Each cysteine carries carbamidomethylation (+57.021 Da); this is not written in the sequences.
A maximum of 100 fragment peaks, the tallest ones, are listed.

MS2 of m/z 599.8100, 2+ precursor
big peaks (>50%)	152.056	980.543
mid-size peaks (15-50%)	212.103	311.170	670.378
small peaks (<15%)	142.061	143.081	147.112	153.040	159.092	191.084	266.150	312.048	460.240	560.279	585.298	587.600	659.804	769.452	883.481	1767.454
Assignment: SMPNVPLPSEK (99%)
PTMs: none; Error: -0.8 ppm; Explained intensity: 42%; Backbone bonds with an ion: 6 of 10; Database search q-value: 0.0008; Neutral mass: 1197.605 Da; Cleavage: one end was not made by the enzyme; Stretches of unproven order: S1-M2, P6-L7, P8-E10
Fragment annotation: 147.112 = y1+ | 460.240 = y4+ | 670.378 = y6+ | 769.452 = y7+ | 883.481 = y8+ | 980.543 = y9+ | 191.084 = a2+ | 311.170 = int PNV

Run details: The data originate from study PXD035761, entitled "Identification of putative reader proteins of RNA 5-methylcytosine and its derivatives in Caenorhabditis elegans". The specimen is from Caenorhabditis elegans. Sample conditions: material: whole worm lysate, RNA bait pulldown; time: gravid adult; medium: NGM plates with E. coli HB101. Proteins were digested with trypsin. Source instrument: Q Exactive. The software merged each recognised isotope cluster into one peak at charge 1.